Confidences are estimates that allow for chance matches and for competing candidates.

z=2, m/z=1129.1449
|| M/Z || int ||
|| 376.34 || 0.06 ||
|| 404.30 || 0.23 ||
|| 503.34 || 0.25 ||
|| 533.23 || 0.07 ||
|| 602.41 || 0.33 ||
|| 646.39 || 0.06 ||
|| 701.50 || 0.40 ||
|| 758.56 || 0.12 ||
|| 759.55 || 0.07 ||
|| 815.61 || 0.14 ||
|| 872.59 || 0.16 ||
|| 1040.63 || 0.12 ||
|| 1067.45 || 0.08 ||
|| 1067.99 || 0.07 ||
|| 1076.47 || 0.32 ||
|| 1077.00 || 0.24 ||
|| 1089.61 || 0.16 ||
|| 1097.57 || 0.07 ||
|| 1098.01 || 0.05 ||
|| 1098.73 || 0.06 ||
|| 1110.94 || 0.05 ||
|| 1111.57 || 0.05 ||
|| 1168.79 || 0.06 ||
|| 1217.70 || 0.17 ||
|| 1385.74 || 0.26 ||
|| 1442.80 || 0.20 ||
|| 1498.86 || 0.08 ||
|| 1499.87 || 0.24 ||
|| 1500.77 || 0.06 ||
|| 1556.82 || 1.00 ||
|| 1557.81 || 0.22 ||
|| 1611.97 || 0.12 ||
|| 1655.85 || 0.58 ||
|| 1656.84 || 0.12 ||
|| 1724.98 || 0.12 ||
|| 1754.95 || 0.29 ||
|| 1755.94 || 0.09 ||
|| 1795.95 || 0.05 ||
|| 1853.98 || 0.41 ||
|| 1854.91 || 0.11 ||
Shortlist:
* (+304.21)-VVVVGGGPAGASTAALLATEGR (99%)
Modifications: a TMTpro tag on the N-terminus
Elemental formula: C92[13C]7H170N26[15N]2O31
Calculated mass: 2256.2762 Da
Intensity explained: 87%
Bonds covered: 14 of 21
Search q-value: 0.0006
From protein: FAD-binding protein (KY5_6674, A0A291QJE3)
Location: 10-31
Peptide ends: one end was not made by the enzyme
What each peak is: 376.34 a1, 404.30 b1, 503.34 b2, 533.23 y5, 602.41 b3, 646.39 y6, 701.50 b4, 758.56 b5, 815.61 b6, 872.59 b7, 1040.63 b9, 1089.61 y11, 1097.57 b10, 1168.79 b11, 1217.70 y13, 1385.74 y15, 1442.80 y16, 1498.86 b15, 1499.87 y17, 1500.77 y17 13C, 1556.82 y18, 1557.81 y18 13C, 1611.97 b16, 1655.85 y19, 1656.84 y19 13C, 1724.98 b17, 1754.95 y20, 1755.94 y20 13C, 1795.95 b18, 1853.98 y21, 1854.91 y21 13C

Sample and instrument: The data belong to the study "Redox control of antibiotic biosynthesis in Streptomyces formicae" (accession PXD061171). Species of origin: Streptomyces formicae. Conditions of this sample: material: whole-cell biomass; medium: SFM agar; time: 5 days growth. The proteins underwent trypsin digestion. Mass spectrometer Orbitrap Eclipse, fragmentation CID. The fragment scans are low resolution (about ±0.5 m/z).